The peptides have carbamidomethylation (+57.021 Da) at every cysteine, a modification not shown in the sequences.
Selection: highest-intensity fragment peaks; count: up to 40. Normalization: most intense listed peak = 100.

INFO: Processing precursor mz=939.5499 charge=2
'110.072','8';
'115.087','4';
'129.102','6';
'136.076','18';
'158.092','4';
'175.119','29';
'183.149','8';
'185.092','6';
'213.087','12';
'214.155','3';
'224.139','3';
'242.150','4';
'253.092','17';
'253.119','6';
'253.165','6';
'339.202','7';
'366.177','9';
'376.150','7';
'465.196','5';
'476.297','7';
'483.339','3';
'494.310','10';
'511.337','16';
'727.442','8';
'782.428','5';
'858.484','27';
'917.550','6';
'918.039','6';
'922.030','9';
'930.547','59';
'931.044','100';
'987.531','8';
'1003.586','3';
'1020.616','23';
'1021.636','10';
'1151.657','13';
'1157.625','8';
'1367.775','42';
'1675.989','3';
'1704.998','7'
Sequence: QLLRPLGIEMPLQTLR - very likely, 90%
Elemental formula: C84H148N24O22S; Calculated monoisotopic mass: 1877.0921 Da; Precursor mass error: -3.6 ppm; Intensity explained: 69%; Bond coverage: 7 of 15; Protein's organism: Homo sapiens; Neutral mass: 1877.085 Da
Fragment assignments: 931.044 [prec-NH3²⁺] | 930.547 [prec-H2O²⁺] | 1367.775 [y12] | 175.119 [y1] | 858.484 [y7] | 1020.616 [b9] | 511.337 [b4] | 1151.657 [b10] | 494.310 [b4-NH3] | 1157.625 [y10] | 727.442 [y6] | 987.531 [y8] | 339.202 [int PLQ] | 242.150 [b2] | 158.092 [y1-NH3] | 224.139 [b2-H2O] | 214.155 [a2] | 1003.586 [b9-NH3] | 483.339 [a4]

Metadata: Taxonomy: Homo sapiens. Peptide fragmentation: HCD.